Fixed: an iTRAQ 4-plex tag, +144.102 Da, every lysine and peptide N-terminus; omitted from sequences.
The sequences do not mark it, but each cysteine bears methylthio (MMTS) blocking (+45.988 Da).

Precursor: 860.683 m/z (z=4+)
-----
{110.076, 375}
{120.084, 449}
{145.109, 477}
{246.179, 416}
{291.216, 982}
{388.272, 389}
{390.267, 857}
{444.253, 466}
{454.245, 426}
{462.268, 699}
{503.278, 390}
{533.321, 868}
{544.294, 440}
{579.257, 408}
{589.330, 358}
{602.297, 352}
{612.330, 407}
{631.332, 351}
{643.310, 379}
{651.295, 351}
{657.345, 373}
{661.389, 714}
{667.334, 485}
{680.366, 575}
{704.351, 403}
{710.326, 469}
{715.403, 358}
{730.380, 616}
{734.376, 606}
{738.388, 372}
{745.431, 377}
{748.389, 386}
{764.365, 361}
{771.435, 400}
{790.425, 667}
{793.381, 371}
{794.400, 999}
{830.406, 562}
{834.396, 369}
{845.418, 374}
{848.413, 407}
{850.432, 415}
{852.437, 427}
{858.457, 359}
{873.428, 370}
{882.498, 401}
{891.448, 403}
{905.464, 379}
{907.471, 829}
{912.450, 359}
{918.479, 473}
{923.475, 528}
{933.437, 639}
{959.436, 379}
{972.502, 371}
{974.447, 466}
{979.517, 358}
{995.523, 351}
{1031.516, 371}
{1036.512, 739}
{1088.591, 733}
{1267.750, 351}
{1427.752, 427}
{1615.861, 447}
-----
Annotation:
| m/z | ion |
|---|---|
| 291.22 | y1 |
| 661.39 | y5 |
| 790.43 | y6 |
| 918.48 | y7 |
| 1088.59 | y9 |
| 533.32 | b4 |
| 680.37 | b5 |
| 794.40 | b6 |
| 907.47 | b7 |
| 1036.51 | b8 |
| 852.44 | y15-NH3^2 |
| 120.08 | immonium F |
| 145.11 | tag ion |
Matches:
#1 FGLAM(ox)NLEQDNVGAVVLGEFSGLQEGDVVK	90%
Chemical formula: C146[13C]6H243N37[15N]2O49S | Theoretical neutral mass: 3438.7585 Da | Share of listed intensity explained: 29% | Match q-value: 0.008 | Protein's organism: Acidithiobacillus ferrooxidans

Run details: Sample source (organism): Acidithiobacillus ferrooxidans ATCC 53993. Sample conditions: strain: ATCC 53993; material: cells; itraq mix: control (114), adapted to 100 mM CdSO4 (115), 60 min shock in 75 mM CdSO4 (116). Cleavage enzyme: trypsin. The instrument used was TripleTOF 5600.